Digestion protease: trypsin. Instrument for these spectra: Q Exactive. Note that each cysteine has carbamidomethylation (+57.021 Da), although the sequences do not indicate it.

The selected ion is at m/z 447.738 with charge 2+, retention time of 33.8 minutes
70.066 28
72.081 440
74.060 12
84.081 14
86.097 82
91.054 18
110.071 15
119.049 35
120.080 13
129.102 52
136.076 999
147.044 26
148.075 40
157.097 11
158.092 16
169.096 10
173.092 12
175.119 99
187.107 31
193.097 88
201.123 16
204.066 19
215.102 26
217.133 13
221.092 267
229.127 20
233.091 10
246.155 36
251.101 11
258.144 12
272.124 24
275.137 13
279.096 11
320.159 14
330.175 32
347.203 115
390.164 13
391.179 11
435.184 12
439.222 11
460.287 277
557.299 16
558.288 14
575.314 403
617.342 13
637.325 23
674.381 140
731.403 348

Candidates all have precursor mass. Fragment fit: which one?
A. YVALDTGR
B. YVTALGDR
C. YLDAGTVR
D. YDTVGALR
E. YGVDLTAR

E, sequence YGVDLTAR. Matched b and y fragment ions: 2 for A, 2 for B, 2 for C, 3 for D and 10 for E.

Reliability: 99%
Peak identities: imm. V = 72.081, imm. T = 74.060, imm. L/I = 86.097, internal GV-28 = 129.102, imm. Y = 136.076, internal GV = 157.097, y1-17 = 158.092, internal TA = 173.092, y1 = 175.119, internal VD-28 = 187.107, a2 = 193.097, internal VD = 215.102, b2 = 221.092, y2-17 = 229.127, y2 = 246.155, internal GVD = 272.124, b3 = 320.159, y3-17 = 330.175, y3 = 347.203, b4 = 435.184, parent-17^2 = 439.222, y4 = 460.287, y5-18 = 557.299, y5-17 = 558.288, y5 = 575.314, y6 = 674.381, y7 = 731.403